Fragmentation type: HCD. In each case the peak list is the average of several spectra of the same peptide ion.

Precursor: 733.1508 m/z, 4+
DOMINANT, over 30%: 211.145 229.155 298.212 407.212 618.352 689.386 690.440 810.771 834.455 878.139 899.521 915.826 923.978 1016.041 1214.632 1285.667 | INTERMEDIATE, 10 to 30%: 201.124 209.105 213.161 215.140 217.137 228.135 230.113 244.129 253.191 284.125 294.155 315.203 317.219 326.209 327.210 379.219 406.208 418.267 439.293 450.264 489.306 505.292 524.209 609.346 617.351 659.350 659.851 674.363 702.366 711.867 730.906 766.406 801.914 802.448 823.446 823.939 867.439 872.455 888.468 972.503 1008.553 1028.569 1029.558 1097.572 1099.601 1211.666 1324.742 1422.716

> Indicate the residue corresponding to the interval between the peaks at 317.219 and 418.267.
Subtraction gives 101.048, which matches the residue mass of threonine (T) (101.048).

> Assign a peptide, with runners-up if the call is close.
1. ALIMAPTRELAVQIHADAEPLAEATGLK: firm

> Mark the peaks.
mz,ion
317.22,y3
418.27,y4
489.31,y5
618.35,y6
689.39,y7
899.52,y9
450.26,y9++
1028.57,y10
1099.60,y11
1214.63,y12
1285.67,y13
1422.72,y14
711.87,y14++
810.77,y23+++
834.46,y24+++
878.14,y25+++
915.83,y26+++
298.21,b3
1016.04,b19++
201.12,y4-NH3++
1029.56,y20-H2O++
209.11,int HA
211.15,int PL
228.14,int VQ
230.11,int ATG